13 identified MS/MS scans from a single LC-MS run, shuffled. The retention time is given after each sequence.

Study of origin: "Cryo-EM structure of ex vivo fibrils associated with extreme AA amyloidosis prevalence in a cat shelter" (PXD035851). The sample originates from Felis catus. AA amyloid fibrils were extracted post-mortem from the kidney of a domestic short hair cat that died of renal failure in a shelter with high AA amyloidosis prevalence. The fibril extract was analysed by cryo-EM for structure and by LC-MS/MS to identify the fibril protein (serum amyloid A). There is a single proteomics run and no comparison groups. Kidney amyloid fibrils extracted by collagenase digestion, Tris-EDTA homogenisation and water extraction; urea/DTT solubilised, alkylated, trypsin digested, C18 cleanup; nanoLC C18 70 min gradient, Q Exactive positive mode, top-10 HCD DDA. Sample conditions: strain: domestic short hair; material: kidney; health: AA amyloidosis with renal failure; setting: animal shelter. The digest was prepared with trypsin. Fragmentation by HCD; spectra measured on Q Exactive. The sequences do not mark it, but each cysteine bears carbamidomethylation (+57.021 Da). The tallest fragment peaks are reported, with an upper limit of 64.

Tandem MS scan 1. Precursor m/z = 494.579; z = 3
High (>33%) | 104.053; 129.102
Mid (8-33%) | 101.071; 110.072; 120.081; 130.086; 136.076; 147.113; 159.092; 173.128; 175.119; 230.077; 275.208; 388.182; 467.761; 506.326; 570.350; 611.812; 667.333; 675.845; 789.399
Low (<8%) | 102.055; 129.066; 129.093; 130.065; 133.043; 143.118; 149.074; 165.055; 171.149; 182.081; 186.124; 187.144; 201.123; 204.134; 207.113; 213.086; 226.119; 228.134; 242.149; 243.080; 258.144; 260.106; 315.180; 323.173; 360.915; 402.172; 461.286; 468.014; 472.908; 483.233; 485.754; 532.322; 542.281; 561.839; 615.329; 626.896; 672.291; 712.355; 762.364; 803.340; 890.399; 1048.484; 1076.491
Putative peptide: MQEREEFAWKK, probability 0.99
Matched peaks:
mz,ion
129.102,y1-H2O+
104.053,immonium M
147.113,y1+
675.845,y10++
159.092,immonium W
130.086,y1-NH3+
611.812,y9++
120.081,immonium F
667.333,y10-NH3++
101.071,immonium Q
275.208,y2+
461.286,y3+
260.106,b2+
102.055,immonium E
803.340,b6+
243.080,b2-NH3+
402.172,b6++
532.322,y4+
RT (min): 34.6

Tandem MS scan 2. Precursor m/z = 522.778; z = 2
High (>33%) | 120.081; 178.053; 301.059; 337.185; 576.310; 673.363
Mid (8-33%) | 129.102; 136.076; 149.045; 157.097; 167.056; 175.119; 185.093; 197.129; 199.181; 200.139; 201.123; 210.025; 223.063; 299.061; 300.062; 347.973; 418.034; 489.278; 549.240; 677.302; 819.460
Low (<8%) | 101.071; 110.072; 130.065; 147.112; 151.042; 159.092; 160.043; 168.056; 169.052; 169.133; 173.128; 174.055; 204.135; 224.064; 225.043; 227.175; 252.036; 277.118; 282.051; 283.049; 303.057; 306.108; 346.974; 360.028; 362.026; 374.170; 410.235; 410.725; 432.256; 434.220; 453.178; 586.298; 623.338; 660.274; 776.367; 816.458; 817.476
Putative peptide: [-17.0265]-QLFPSGGSIR, probability 0.99
Matched peaks:
mz,ion
120.081,immonium F
337.185,y7++
673.363,y7+
576.310,y6+
489.278,y5+
175.119,y1+
197.129,a2+
101.071,immonium Q
432.256,y4+
RT (min): 60.3

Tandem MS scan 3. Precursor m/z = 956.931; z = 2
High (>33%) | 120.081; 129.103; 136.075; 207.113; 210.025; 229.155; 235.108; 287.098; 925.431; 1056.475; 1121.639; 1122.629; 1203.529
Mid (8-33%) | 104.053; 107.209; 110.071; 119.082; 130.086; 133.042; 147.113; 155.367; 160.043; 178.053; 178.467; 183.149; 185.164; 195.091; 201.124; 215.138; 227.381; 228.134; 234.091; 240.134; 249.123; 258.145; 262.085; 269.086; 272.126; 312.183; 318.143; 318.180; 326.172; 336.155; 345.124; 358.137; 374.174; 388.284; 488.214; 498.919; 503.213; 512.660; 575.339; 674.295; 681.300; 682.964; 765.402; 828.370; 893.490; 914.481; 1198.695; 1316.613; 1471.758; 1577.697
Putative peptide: SFTCTLFMPFEEFEK, probability 0.99
Matched peaks:
mz,ion
925.431,y7+
120.081,immonium F
1056.475,y8+
1203.529,y9+
207.113,a2+
235.108,b2+
129.103,y1-H2O+
147.113,y1+
1316.613,y10+
318.143,b3-H2O+
133.042,immonium C(cam)
130.086,y1-NH3+
503.213,internal PFEE
258.145,y2-H2O+
828.370,y6+
681.300,y5+
336.155,b3+
1577.697,y12+
104.053,immonium M
RT (min): 72.5

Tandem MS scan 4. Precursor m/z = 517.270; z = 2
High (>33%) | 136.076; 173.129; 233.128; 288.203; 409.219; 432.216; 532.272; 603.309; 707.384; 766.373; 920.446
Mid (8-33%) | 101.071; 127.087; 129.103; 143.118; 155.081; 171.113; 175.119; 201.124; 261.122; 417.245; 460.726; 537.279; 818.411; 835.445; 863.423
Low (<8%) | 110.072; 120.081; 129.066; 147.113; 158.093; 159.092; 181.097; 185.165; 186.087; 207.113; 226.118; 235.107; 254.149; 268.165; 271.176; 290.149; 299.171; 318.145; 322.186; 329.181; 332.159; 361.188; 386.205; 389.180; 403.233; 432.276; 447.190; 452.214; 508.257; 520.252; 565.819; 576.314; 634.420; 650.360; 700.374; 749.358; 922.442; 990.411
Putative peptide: LGPYADELR, probability 0.99
Matched peaks:
mz,ion
603.309,y5+
766.373,y6+
432.216,y7++
233.128,internal PY-CO
136.076,immonium Y
532.272,y4+
920.446,y8+
288.203,y2+
417.245,y3+
155.081,internal GP
261.122,internal PY
863.423,y7+
127.087,internal GP-CO
175.119,y1+
171.113,b2+
460.726,y8++
143.118,a2+
318.145,internal GPY
332.159,internal PYA
207.113,internal YA-CO
447.190,internal PYAD
268.165,b3+
271.176,y2-NH3+
158.093,y1-NH3+
389.180,internal GPYA
235.107,internal YA
452.214,y8-NH3++
RT (min): 44.3

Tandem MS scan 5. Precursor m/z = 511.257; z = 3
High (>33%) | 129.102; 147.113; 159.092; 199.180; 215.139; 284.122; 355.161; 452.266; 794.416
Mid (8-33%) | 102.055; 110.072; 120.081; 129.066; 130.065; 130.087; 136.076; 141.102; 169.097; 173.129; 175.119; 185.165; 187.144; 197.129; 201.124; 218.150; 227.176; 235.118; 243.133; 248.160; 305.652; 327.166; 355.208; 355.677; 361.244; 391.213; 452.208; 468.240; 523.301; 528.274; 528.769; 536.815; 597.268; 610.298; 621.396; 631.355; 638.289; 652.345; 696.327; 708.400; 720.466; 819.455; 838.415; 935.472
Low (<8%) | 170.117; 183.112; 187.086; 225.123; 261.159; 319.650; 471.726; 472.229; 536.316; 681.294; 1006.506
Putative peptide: EIPADAPWEAPHAK, probability 0.99
Matched peaks:
mz,ion
215.139,a2+
129.102,y1-H2O+
355.161,internal PADA
159.092,immonium W
452.266,y4+
284.122,internal PAD
147.113,y1+
935.472,y8+
102.055,a1+
110.072,immonium H
523.301,y5+
130.087,y1-NH3+
201.124,y2-NH3+
652.345,y6+
243.133,b2+
468.240,y8++
355.208,y3+
218.150,y2+
638.289,internal PADAPW
838.415,y7+
1006.506,y9+
225.123,b2-H2O+
RT (min): 43.3

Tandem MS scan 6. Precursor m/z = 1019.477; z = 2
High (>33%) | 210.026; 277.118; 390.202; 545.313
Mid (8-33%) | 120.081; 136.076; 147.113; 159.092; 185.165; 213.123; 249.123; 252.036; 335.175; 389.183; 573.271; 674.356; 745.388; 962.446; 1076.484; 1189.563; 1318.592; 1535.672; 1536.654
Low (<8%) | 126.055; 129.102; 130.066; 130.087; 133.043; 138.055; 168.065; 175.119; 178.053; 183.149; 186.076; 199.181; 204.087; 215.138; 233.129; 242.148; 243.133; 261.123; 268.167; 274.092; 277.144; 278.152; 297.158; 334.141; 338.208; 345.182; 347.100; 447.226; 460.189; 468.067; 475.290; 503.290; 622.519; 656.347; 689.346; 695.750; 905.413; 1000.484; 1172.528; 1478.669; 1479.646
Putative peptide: FELLGCELNGCAEPLGMK, probability 0.99
Matched peaks:
mz,ion
277.118,b2+
545.313,y5+
390.202,b3+
1076.484,y10+
120.081,immonium F
335.175,y3+
962.446,y9+
1535.672,y14+
249.123,a2+
1189.563,y11+
147.113,y1+
674.356,y6+
1318.592,y12+
745.388,y7+
129.102,y1-H2O+
133.043,immonium C(cam)
278.152,y2+
656.347,y6-H2O+
460.189,internal LGCE
268.167,internal PLG
215.138,internal EL-CO
261.123,y2-NH3+
905.413,y8+
1478.669,y13+
347.100,internal GCE
243.133,internal EL
130.087,y1-NH3+
1172.528,y11-NH3+
503.290,b4+
475.290,a4+
RT (min): 63.7

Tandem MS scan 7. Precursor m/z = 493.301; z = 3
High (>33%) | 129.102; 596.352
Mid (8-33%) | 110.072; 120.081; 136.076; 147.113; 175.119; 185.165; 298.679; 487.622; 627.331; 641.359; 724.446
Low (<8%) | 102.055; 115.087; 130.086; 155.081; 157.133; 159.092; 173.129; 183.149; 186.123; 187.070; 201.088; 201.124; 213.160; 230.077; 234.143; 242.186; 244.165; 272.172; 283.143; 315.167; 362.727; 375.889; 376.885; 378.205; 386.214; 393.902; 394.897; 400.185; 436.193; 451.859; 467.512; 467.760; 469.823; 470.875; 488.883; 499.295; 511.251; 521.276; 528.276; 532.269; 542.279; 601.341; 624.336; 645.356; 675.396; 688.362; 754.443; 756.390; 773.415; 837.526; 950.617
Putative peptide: KGENVLIKPINPR, probability 0.99
Matched peaks:
mz,ion
596.352,y5+
298.679,y5++
724.446,y6+
641.359,b6+
487.622,prec-NH3+++
175.119,y1+
528.276,b5+
624.336,b6-NH3+
511.251,b5-NH3+
837.526,y7+
386.214,y3+
675.396,y12++
754.443,b7+
499.295,y4+
315.167,b3+
400.185,internal GENV
950.617,y8+
362.727,y6++
102.055,immonium E
186.123,b2+
272.172,y2+
RT (min): 35.5

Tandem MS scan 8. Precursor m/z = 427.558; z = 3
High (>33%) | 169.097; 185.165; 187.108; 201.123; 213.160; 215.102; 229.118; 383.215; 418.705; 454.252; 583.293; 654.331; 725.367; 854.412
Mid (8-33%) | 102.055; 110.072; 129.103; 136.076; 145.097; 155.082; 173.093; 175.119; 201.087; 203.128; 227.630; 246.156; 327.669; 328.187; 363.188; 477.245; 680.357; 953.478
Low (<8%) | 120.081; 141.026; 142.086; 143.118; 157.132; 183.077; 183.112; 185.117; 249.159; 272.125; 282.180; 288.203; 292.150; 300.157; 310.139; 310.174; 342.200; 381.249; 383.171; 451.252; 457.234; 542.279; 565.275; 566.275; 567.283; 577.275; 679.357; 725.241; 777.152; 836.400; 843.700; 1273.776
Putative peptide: VDLVEAAEAHAR, probability 0.99
Matched peaks:
mz,ion
201.123,internal DL-CO
229.118,internal DL
854.412,y8+
725.367,y7+
185.165,internal LV-CO
654.331,y6+
215.102,b2+
454.252,y4+
187.108,a2+
418.705,y8-H2O++
583.293,y5+
383.215,y3+
213.160,internal LV
328.187,b3+
363.188,y7++
246.156,y2+
477.245,y9++
201.087,internal EA
173.093,internal EA-CO
175.119,y1+
327.669,y6++
680.357,b7-H2O+
953.478,y9+
102.055,immonium E
110.072,immonium H
227.630,y4++
300.157,internal VEA
183.077,internal EA-H2O
836.400,y8-H2O+
272.125,internal EAA
342.200,internal LVE
310.174,b3-H2O+
292.150,y5++
RT (min): 44.2

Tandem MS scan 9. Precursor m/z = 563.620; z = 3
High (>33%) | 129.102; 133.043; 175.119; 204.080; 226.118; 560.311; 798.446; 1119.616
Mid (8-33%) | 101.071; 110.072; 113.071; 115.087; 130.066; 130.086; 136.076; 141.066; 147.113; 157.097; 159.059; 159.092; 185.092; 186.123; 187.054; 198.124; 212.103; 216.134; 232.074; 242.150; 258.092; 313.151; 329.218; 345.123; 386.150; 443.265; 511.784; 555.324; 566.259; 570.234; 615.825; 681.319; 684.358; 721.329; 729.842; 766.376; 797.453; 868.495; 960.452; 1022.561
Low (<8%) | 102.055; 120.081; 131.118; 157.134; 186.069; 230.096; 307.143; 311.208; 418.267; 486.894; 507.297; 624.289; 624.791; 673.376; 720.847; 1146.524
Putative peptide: SPCPQPPQIEHGTIK, probability 0.99
Matched peaks:
mz,ion
133.043,immonium C(cam)
560.311,y10++
129.102,y1-H2O+
1119.616,y10+
147.113,y1+
157.097,a2+
110.072,immonium H
345.123,b3+
130.086,y1-NH3+
185.092,b2+
101.071,immonium Q
555.324,y5+
570.234,b5+
797.453,y7+
615.825,y11-NH3++
386.150,internal CPQ
1022.561,y9+
511.784,y9++
418.267,y4+
102.055,immonium E
RT (min): 36.5

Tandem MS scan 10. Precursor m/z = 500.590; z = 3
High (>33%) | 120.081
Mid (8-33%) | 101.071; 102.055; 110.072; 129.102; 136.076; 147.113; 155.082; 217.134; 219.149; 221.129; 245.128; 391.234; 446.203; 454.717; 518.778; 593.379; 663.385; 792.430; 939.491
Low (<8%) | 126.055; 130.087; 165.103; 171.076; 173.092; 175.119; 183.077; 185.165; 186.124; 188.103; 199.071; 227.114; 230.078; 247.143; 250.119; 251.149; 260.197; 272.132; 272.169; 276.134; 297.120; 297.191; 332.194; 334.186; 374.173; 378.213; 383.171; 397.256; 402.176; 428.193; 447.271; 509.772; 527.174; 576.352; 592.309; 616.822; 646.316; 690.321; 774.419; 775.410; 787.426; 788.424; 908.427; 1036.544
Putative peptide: QSTFPFESGKPFK, probability 0.99
Matched peaks:
mz,ion
120.081,immonium F
129.102,y1-H2O+
217.134,internal FP-CO
446.203,b4-H2O+
518.778,y9++
391.234,y3+
663.385,y6+
245.128,internal FP
792.430,y7+
147.113,y1+
101.071,a1+
939.491,y8+
102.055,immonium E
374.173,internal PFE
130.087,y1-NH3+
576.352,y5+
774.419,y7-H2O+
186.124,internal GK
332.194,y6++
690.321,b6-H2O+
509.772,y9-H2O++
1036.544,y9+
199.071,b2-NH3+
646.316,internal PFESGK
592.309,y10++
188.103,a2+
RT (min): 47.3

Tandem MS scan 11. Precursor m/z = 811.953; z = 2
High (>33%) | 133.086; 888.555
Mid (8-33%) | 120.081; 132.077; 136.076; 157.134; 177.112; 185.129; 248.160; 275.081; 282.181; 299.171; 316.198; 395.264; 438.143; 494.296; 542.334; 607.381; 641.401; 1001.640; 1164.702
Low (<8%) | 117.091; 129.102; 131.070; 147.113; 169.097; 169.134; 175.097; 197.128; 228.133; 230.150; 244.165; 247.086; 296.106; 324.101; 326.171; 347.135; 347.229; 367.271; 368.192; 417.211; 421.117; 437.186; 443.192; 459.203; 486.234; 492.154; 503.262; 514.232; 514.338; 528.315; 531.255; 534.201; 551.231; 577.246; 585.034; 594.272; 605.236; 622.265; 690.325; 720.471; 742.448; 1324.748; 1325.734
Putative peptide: ALNCYLPAIIFVTK, probability 0.99
Matched peaks:
mz,ion
888.555,y8+
157.134,a2+
1001.640,y9+
275.081,internal NC
438.143,internal NCY
185.129,b2+
1164.702,y10+
494.296,y4+
282.181,internal LPA
542.334,internal PAIIF
120.081,immonium F
299.171,b3+
395.264,internal LPAI
136.076,immonium Y
607.381,y5+
248.160,y2+
641.401,internal PAIIFV
437.186,internal CYL
169.097,internal PA
324.101,internal CY
605.236,b5-NH3+
622.265,b5+
347.229,y3+
228.133,internal LN
129.102,y1-H2O+
720.471,y6+
147.113,y1+
551.231,internal LNCY
296.106,internal CY-CO
459.203,b4+
247.086,internal NC-CO
594.272,a5+
230.150,y2-H2O+
RT (min): 69.6

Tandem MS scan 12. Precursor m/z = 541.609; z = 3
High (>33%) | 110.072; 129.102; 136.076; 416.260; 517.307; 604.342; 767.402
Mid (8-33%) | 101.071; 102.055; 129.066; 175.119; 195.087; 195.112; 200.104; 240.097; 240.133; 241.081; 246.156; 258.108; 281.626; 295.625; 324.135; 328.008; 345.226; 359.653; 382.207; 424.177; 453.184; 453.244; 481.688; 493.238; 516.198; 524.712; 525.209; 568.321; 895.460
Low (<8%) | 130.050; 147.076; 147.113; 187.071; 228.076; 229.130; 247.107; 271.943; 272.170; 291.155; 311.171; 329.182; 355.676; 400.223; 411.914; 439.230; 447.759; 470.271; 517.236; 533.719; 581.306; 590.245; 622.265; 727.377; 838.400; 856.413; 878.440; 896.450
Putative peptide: EKAAAQEQYSTAVAR, probability 0.99
Matched peaks:
mz,ion
136.076,immonium Y
604.342,y6+
767.402,y7+
517.307,y5+
416.260,y4+
102.055,a1+
101.071,immonium Q
240.133,b2-H2O+
175.119,y1+
345.226,y3+
240.097,internal QE-H2O
258.108,internal QE
453.244,b5-H2O+
382.207,b4-H2O+
246.156,y2+
200.104,internal AQ
895.460,y8+
856.413,b8+
581.306,b6-H2O+
838.400,b8-H2O+
311.171,b3-H2O+
329.182,b3+
291.155,b6-H2O++
439.230,y8-H2O++
355.676,b7-H2O++
229.130,y2-NH3+
400.223,b4+
878.440,y8-NH3+
RT (min): 30.1

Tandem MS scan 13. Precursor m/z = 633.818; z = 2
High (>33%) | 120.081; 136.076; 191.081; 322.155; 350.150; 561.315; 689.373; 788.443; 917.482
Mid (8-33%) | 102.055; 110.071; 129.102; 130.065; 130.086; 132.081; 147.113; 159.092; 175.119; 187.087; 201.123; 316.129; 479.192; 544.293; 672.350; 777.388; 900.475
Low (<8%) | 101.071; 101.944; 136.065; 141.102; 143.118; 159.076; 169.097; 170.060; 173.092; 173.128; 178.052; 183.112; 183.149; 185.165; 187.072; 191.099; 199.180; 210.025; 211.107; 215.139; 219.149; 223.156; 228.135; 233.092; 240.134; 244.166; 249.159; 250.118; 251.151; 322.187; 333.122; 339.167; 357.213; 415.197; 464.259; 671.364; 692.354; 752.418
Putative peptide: YWEVQPAAFR, probability 0.98
Matched peaks:
mz,ion
136.076,immonium Y
917.482,y8+
561.315,y5+
322.155,a2+
350.150,b2+
788.443,y7+
689.373,y6+
120.081,immonium F
479.192,b3+
159.092,immonium W
175.119,y1+
316.129,internal WE
672.350,y6-NH3+
544.293,y5-NH3+
102.055,immonium E
228.135,internal VQ
169.097,internal PA
101.071,immonium Q
322.187,y2+
141.102,internal PA-CO
464.259,y4+
240.134,internal PAA
415.197,internal WEV
RT (min): 53.9